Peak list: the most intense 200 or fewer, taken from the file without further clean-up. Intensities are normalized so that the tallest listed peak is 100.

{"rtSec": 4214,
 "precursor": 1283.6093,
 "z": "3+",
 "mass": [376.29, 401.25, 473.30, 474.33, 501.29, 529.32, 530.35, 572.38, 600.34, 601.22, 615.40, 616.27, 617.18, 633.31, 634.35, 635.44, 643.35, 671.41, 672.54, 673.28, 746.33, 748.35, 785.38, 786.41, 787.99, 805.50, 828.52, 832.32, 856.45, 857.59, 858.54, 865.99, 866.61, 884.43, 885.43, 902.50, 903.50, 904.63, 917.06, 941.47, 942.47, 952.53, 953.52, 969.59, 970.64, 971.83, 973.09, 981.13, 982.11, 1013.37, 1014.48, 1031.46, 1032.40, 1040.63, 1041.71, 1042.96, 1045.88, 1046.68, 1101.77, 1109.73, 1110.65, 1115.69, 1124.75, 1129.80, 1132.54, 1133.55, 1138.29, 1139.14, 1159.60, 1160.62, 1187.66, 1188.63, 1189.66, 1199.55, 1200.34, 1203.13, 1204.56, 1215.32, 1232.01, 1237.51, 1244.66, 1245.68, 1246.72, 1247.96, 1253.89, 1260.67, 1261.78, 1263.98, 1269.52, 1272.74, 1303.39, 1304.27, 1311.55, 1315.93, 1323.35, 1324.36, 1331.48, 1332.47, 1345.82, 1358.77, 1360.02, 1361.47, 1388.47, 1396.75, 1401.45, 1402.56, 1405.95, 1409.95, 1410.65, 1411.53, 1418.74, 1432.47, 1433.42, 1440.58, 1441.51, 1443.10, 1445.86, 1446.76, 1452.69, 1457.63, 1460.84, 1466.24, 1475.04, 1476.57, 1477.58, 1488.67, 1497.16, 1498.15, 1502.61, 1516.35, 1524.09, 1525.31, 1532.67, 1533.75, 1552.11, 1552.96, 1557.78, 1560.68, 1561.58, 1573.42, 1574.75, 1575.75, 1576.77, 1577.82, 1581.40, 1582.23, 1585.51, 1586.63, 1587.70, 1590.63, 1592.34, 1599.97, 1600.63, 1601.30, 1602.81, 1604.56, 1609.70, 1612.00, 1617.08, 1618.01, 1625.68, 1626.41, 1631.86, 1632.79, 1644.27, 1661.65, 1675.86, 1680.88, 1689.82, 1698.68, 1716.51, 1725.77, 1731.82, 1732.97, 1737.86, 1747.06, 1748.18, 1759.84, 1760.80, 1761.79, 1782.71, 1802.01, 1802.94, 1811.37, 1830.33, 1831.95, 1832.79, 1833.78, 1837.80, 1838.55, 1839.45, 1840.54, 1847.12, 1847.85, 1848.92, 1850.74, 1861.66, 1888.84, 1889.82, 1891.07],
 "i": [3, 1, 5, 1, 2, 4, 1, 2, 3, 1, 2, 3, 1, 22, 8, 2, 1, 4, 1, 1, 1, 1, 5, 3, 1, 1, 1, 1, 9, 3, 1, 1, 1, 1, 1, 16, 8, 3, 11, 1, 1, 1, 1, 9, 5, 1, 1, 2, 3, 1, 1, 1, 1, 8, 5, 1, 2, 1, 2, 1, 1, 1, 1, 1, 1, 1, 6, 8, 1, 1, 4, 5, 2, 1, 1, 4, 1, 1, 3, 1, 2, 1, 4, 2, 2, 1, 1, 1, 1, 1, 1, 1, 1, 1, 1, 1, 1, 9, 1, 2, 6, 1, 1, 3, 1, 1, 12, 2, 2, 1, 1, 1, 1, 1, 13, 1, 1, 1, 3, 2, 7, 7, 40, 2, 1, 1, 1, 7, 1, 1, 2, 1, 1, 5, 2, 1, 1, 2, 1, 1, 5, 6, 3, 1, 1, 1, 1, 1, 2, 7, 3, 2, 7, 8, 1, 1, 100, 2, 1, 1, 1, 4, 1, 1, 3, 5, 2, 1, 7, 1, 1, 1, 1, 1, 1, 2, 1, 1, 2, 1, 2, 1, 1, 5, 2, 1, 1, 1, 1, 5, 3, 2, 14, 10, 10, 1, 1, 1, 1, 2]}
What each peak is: 376.29: y1 | 473.30: y2 | 474.33: y2 iso1 | 529.32: b4 | 530.35: b4 iso1 | 600.34: b5 | 601.22: b5 iso1 | 615.40: y3-H2O | 633.31: y3 | 634.35: y3 iso1 | 671.41: b6 | 672.54: b6 iso1 | 785.38: b7 | 786.41: b7 iso1 | 856.45: b8 | 857.59: b8 iso1 | 902.50: y6 | 903.50: y6 iso1 | 969.59: b9 | 970.64: b9 iso1 | 1040.63: b10 | 1041.71: b10 iso1 | 1138.29: b20++ | 1187.66: b11 | 1358.77: b13 | 1574.75: y13 | 1575.75: y13 iso1
Interpretation: [TMT6plex]-GGGQAANALAFGNSWQEETRPGC[Carbamidomethyl]GATEPGDC[Carbamidomethyl]PK[TMT6plex]
How sure: 99%
Next best: none
Modified residues: a TMT 6/10/11-plex tag on the N-terminus, carbamidomethylation on C23, carbamidomethylation on C31 and a TMT 6/10/11-plex tag on K33
Chemical formula: C156[13C]8H252N46[15N]2O55S2
Calculated mass: 3847.8048 Da
Precursor error: +0.3 ppm
Intensity explained: 23%
Bonds covered: 14 of 32
Taxon: Homo sapiens
Precursor neutral mass: 3847.806 Da
Residues whose order the peaks leave open: G1-Q4, G12-N13, S14-R20, P21-E27, P28-D30

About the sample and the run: Sampled organism(s): Homo sapiens. BALF supernatant filtered, concentrated, albumin/IgG depleted, acetone precipitated, FASP trypsin digestion, TMT 10-plex labelling, pooled, C18 StageTip high-pH fractionation (10 fractions); nanoLC C18, Orbitrap Fusion Lumos, positive DDA SPS-MS3. Sample conditions: material: bronchoalveolar lavage fluid supernatant; mixed groups: active TB pretreatment and end of treatment in one TMT set; extract: albumin and IgG depleted, C18 StageTip fractionated peptides; fraction: fraction 3. Proteolysis was carried out with trypsin. Spectra from Orbitrap Fusion Lumos, fragmentation method CID. Fragment tolerance: 0.5 m/z.